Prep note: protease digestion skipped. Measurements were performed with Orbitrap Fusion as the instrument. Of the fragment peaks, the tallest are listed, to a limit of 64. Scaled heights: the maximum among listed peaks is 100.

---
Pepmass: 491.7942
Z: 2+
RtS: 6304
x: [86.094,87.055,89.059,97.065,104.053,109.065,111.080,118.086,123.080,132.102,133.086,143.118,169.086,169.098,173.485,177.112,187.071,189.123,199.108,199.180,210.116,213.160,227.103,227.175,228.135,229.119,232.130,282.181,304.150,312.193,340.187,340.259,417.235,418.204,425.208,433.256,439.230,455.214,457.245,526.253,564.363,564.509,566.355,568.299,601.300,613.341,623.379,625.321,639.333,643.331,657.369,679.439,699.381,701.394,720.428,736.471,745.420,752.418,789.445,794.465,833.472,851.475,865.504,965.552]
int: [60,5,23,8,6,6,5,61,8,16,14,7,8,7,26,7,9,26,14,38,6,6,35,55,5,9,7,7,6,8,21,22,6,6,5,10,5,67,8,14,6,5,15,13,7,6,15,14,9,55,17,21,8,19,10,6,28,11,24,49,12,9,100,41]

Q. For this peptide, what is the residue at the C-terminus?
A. V (valine).

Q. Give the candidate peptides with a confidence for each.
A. LLLPELDAV - very high, 99%

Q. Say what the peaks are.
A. b8 865.504 | internal-PELD 455.214 | y1 118.086 | b2 227.175 | y6 643.331 | b7 794.465 | a2 199.180 | internal-PE 227.103 | y2 189.123 | b3 340.259 | internal-LPE 340.187 | b6 679.439 | b5 566.355 | internal-PELDA 526.253 | internal-PE-CO 199.108 | y6-H2O 625.321 | internal-DA 187.071 | internal-LD 229.119 | y4 417.235 | y3 304.150

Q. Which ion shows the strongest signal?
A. What appears at m/z 865.504 is b8, namely the first 8 residues (LLLPELDA), charge 1+.

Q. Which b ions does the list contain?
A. b2, b3, b5, b6, b7 and b8.

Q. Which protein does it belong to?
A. GPI inositol-deacylase (PGAP1, Q75T13), residues 662 to 670.

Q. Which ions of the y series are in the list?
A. y1, y2, y3, y4 and y6.